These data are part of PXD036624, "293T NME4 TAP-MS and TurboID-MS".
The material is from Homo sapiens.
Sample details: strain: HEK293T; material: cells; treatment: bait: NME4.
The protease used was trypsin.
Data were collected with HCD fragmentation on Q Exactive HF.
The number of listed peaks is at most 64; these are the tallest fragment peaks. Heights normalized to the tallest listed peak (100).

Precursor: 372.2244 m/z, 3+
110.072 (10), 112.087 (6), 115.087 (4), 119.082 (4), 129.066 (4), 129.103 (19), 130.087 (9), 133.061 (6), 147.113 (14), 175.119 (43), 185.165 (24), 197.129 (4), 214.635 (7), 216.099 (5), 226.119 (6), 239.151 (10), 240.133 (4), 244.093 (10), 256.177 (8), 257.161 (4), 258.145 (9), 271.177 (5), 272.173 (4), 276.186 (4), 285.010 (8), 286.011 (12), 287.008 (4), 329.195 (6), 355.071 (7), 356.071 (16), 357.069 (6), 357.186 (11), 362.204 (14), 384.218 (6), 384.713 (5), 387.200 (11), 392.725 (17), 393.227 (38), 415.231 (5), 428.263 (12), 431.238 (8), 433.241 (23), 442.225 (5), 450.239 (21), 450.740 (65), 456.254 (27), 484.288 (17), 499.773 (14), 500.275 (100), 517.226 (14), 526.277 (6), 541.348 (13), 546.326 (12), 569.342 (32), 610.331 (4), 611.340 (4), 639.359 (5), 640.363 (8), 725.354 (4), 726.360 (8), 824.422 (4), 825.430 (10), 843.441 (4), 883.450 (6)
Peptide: AREVLLASQK, probability 99%
Formula: C48H87N15O15
Theoretical neutral mass: 1113.6506 Da
Mass error: +0.7 ppm
Share of listed intensity explained: 26%
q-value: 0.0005
Residues whose order the peaks leave open: A1-E3, S8-Q9
Interpreted peaks: 569.34 [b5], 456.25 [b4], 433.24 [y4], 129.10 [y1-H2O], 147.11 [y1], 362.20 [y3], 541.35 [a5], 428.26 [a4], 546.33 [y5], 357.19 [b3], 130.09 [y1-NH3], 258.15 [y2-NH3], 112.09 [Imm-R-NH3], 329.20 [a3], 415.23 [y4-H2O], 257.16 [y2-H2O]